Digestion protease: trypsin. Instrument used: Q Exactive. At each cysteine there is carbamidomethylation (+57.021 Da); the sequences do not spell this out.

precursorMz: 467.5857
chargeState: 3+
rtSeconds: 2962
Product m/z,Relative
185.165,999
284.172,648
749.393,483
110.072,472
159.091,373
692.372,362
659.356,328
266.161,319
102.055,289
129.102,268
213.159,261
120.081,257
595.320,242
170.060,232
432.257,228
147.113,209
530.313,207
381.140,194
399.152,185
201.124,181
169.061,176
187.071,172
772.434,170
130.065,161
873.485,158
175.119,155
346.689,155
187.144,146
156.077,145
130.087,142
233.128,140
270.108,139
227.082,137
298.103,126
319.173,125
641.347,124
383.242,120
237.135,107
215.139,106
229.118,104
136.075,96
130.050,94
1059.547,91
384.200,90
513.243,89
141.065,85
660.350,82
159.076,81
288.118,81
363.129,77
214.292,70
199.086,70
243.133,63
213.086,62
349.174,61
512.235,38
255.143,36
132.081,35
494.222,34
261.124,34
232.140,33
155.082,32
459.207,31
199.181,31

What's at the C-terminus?
Lysine (K).

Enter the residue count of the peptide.
12 amino acid residues.

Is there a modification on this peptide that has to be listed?
None.

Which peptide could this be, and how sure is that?
LVEGETLEFVHK
Confidence: firm
Also possible: none found

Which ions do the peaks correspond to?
[(185.17, "a2"), (284.17, "y2"), (110.07, "H immonium"), (659.36, "y5"), (266.16, "y2-H2O"), (102.06, "E immonium"), (129.10, "y1-H2O"), (213.16, "b2"), (120.08, "F immonium"), (147.11, "y1"), (530.31, "y4"), (772.43, "y6"), (873.49, "y7"), (130.09, "y1-NH3"), (270.11, "internal-GET-H2O"), (641.35, "y5-H2O"), (383.24, "y3"), (1059.55, "y9"), (384.20, "internal-FVH"), (513.24, "internal-EFVH"), (288.12, "internal-GET")]

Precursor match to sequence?
From the calculated m/z, 467.5855, an error of +0.4 ppm follows.

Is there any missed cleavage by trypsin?
None present.